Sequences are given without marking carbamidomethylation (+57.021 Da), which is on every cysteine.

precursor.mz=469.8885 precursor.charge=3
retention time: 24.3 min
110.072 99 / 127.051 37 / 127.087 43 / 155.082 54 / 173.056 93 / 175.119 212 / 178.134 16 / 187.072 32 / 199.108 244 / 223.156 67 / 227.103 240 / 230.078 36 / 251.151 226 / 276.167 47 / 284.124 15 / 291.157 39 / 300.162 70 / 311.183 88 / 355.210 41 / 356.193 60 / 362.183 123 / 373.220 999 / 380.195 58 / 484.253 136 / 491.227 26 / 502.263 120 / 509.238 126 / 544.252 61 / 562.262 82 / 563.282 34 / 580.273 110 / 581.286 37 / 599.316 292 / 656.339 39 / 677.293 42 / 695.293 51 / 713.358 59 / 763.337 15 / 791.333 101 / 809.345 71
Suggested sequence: HLEEADGGPEPTR, probability 99%
PTMs: none | Molecular formula: C58H90N18O23 | Error: +0.7 ppm | Protein's organism: Homo sapiens | Observed mass: 1406.644 Da | Order taken from the database: H1-L2
What each peak is: 110.072 is Imm-H, 127.087 is internal GP-28, 155.082 is internal GP, 173.056 is internal DG, 175.119 is y1, 187.072 is internal AD, 199.108 is internal PT, 223.156 is a2, 227.103 is internal PE, 230.078 is internal DGG, 251.151 is b2, 276.167 is y2, 284.124 is internal GPE, 291.157 is y5-18^2+, 300.162 is y5^2+, 355.210 is y3-18, 356.193 is y3-17, 362.183 is b3-18, 373.220 is y3, 380.195 is b3, 484.253 is y4-18, 491.227 is b4-18, 502.263 is y4, 509.238 is b4, 562.262 is b5-18, 580.273 is b5, 599.316 is y5, 656.339 is y6, 677.293 is b6-18, 713.358 is y7, 791.333 is b8-18, 809.345 is b8

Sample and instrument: Source species: Homo sapiens. Peptide fragmentation: HCD.